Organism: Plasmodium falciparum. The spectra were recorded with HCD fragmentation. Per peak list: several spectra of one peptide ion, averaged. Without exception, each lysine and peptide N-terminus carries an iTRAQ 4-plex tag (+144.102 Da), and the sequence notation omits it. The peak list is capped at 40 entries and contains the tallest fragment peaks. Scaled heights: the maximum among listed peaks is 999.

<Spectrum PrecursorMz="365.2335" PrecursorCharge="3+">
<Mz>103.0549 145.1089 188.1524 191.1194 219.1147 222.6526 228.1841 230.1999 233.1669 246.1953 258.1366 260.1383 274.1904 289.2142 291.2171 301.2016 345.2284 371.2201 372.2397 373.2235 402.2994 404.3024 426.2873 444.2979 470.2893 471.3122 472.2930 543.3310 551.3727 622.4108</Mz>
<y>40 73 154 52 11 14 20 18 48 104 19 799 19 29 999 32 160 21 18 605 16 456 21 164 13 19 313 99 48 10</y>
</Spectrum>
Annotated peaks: 291.2171 -> y1 | 404.3024 -> y2 | 551.3727 -> y3 | 622.4108 -> y4 | 260.1383 -> b1 | 373.2235 -> b2 | 472.2930 -> b3 | 543.3310 -> b4 | 274.1904 -> y1-NH3 | 345.2284 -> a2 | 444.2979 -> a3 | 191.1194 -> internal AF-CO | 219.1147 -> internal AF | 145.1089 -> whole tag
Shortlist:
1. DLVAFLK | 99%
Modified residues: only the fixed ones | Elemental formula: C47[13C]6H88N10[15N]2O12 | Monoisotopic mass: 1092.6787 Da | Matched intensity: 87% | Residues whose order the peaks leave open: none